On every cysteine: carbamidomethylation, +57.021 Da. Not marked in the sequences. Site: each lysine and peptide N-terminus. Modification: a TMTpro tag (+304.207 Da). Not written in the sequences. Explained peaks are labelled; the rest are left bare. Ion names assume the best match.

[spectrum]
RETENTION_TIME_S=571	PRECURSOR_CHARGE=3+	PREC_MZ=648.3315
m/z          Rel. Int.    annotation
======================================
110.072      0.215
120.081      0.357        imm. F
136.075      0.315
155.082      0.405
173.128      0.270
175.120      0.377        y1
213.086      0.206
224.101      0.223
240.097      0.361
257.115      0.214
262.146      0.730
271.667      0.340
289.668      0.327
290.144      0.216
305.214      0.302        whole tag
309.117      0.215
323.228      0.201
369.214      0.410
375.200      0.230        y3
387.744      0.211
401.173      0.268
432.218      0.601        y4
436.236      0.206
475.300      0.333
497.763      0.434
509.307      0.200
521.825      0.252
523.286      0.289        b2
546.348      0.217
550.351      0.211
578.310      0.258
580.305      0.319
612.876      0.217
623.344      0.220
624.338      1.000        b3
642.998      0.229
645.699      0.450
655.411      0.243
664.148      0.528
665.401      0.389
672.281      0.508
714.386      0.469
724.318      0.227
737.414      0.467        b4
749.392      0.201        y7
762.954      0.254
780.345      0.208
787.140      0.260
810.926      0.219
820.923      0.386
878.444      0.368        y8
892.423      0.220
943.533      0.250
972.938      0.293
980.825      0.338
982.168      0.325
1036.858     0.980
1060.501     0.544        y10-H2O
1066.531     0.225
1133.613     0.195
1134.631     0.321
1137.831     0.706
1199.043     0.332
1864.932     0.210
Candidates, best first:
1. AM[Oxidation]TLQEAEAFVGAER (almost certain, 99%)
Calculated mass: 1941.9791 Da
Share of listed intensity explained: 22%
Backbone bonds with an ion: 8 of 14
From protein: Plexin-B2 (PLXNB2, O15031)
Residues: 1122-1136

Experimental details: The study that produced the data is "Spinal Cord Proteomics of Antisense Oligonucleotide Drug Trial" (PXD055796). The specimen is from Homo sapiens. Sample details: run type: fraction series; material: spinal cord tissue; extract: high-pH reversed-phase peptide fraction; fraction: 54. Peptides were produced with trypsin as the protease. Measured on Orbitrap Astral (HCD).